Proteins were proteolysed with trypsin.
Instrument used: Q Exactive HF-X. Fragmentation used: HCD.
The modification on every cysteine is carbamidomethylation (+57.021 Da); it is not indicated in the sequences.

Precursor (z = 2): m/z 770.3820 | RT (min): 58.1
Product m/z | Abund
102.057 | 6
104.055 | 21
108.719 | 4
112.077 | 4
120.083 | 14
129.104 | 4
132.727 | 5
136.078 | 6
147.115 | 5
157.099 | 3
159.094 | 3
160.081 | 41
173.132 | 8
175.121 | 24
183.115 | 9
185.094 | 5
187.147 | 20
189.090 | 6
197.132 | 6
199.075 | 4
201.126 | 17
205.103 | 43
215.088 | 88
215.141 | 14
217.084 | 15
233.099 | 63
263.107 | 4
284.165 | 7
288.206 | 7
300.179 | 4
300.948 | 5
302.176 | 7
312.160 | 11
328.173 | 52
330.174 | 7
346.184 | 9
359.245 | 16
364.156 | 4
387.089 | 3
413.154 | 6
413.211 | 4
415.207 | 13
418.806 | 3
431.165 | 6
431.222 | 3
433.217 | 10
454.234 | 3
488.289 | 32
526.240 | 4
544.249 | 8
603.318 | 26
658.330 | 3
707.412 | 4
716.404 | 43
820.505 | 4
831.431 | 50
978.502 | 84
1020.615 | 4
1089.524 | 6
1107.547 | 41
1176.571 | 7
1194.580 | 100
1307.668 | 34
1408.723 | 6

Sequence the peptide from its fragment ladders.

The neutral mass is 1538.749 Da for the 2+ precursor at m/z 770.3820.

y series, C-terminal residue first, counted from water plus a proton (19.018):
y1 175.121: +156.103 = R
y2 288.206: +113.085 = L/I
y3 359.245: +71.039 = A
y4 488.289: +129.044 = E
y5 603.318: +115.029 = D
y6 716.404: +113.086 = L/I
y7 831.431: +115.027 = D
y8 978.502: +147.071 = F
y9 1107.547: +129.045 = E
y10 1194.580: +87.033 = S
y11 1307.668: +113.088 = L/I
y12 1408.723: +101.055 = T
Taking the last y ion from MH+ leaves 131.03 = M

Starting from a proton (1.007), the b series reads from the N-terminus:
b2 233.099: +232.092 = maybe M + T; order not shown
b3 346.184: +113.085 = L/I
b4 433.217: +87.033 = S

Result: MTLSEFDLDEALR, 1538.729 Da (calculated). Note that the steps do not separate L from I.

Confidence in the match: confident, 99%
What each peak is: {"1194.580": "y10", "215.088": "b2-18", "978.502": "y8", "233.099": "b2", "328.173": "b3-18", "831.431": "y7", "205.103": "a2", "716.404": "y6", "1107.547": "y9", "1307.668": "y11", "488.289": "y4", "603.318": "y5", "175.121": "y1", "104.055": "imm. M", "187.147": "internal TL-28", "201.126": "internal LS", "359.245": "y3", "217.084": "internal SE", "215.141": "internal TL", "120.083": "imm. F", "415.207": "b4-18", "433.217": "b4", "183.115": "internal LS-18", "346.184": "b3", "173.132": "internal LS-28", "544.249": "b5-18", "288.206": "y2", "284.165": "internal TLS-18", "1176.571": "y10-18", "302.176": "internal TLS", "1408.723": "y12", "197.132": "internal TL-18", "189.090": "internal SE-28", "102.057": "imm. E", "263.107": "internal FD", "364.156": "internal SEF", "199.075": "internal SE-18", "431.222": "internal TLSE"}